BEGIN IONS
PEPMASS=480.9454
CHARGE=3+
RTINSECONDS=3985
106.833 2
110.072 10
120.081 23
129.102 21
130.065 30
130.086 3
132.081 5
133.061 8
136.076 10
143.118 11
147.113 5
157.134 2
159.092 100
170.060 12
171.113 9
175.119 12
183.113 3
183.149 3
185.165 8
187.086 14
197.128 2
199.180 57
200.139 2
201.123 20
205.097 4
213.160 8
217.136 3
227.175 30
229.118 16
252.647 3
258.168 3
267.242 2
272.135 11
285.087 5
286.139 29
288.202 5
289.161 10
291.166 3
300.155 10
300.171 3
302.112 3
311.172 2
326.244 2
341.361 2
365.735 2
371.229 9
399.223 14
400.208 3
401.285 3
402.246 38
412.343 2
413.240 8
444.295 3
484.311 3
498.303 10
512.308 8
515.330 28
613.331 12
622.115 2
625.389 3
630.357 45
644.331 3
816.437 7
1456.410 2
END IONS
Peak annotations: 133.061 -> y1 +N, 289.161 -> y2 +R, 402.246 -> y3 +L, 515.330 -> y4 +L, 258.168 -> y4^2+, 630.357 -> y5 +D, 816.437 -> y6 +W, 227.175 -> b2 +II, 326.244 -> b3 +V, 512.308 -> b5 +AD, 625.389 -> b6 +L, 272.135 -> y2-NH3, 498.303 -> y4-NH3, 613.331 -> y5-NH3, 400.208 -> y6-NH3^2+, 199.180 -> a2, 484.311 -> a5, 143.118 -> internal VA-CO, 171.113 -> internal VA, 185.165 -> internal IV-CO, 201.123 -> internal DL-CO, 213.160 -> internal IV, 229.118 -> internal DL, 286.139 -> internal VAD, 300.155 -> internal ADL, 300.171 -> internal LW, 302.112 -> internal WD, 399.223 -> internal IVAD, 159.092 -> immonium W
Candidate sequences:
  IIVADLWDLLRN (confidence 0.99)
Calculated mass: 1439.8136 Da | Precursor mass error: +0.5 ppm | Bond coverage: 9 of 11 | Species: Aliivibrio salmonicida | Precursor neutral mass: 1439.814 Da | Order taken from the database: A4-D5

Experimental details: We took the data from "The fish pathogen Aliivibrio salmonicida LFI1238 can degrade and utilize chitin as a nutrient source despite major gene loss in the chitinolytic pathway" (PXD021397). Sample: Aliivibrio salmonicida LFI1238. Conditions of this sample: strain: LFI1238; medium: minimal medium with 1% beta-chitin as sole carbon source; time: mid-exponential phase. The protease used was trypsin. Tandem mass spectra were obtained on Q Exactive by means of HCD fragmentation.